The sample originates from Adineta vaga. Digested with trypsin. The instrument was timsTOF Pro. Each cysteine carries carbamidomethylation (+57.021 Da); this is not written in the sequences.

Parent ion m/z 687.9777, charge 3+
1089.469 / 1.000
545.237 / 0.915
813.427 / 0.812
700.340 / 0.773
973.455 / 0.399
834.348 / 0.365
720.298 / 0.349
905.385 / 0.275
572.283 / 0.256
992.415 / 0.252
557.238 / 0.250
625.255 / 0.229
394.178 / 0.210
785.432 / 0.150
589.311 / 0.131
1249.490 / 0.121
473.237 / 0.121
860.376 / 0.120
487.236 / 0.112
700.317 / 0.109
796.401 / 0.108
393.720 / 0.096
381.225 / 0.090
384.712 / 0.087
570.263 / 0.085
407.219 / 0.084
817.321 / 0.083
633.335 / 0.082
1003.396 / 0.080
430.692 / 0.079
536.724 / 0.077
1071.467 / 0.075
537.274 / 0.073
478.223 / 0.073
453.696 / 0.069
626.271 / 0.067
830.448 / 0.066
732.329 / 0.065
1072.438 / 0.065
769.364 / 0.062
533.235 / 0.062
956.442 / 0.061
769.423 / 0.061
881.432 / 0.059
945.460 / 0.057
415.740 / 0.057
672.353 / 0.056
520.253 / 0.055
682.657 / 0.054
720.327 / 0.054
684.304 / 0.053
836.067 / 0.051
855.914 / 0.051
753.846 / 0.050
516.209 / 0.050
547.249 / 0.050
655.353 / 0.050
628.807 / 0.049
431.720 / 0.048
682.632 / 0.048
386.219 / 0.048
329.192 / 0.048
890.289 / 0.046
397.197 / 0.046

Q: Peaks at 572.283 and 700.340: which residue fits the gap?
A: The residue mass of glutamine (Q) is 128.059, which matches the gap of 128.057.

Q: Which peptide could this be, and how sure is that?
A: GTHLYQLCPSANYYSCK (almost certain)

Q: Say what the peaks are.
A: y3 (394.178), b7(2+) (407.219), b8-18(2+) (478.223), b8(2+) (487.236), int(PSANY) (533.235), y9-17(2+) (536.724), y9(2+) (545.237), y4 (557.238), b10-18(2+) (570.263), b5 (572.283), y10(2+) (625.255), b6 (700.340), y5 (720.298), a7 (785.432), b7-17 (796.401), b7 (813.427), y6-17 (817.321), y6 (834.348), y7 (905.385), a8 (945.460), b8-17 (956.442), b8 (973.455), y8 (992.415), y9-18 (1071.467), y9-17 (1072.438), y9 (1089.469), y10 (1249.490)

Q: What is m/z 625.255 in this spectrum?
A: The peak at m/z 625.255 comes from y10(2+), that is, the last 10 residues (CPSANYYSCK), charge 2+.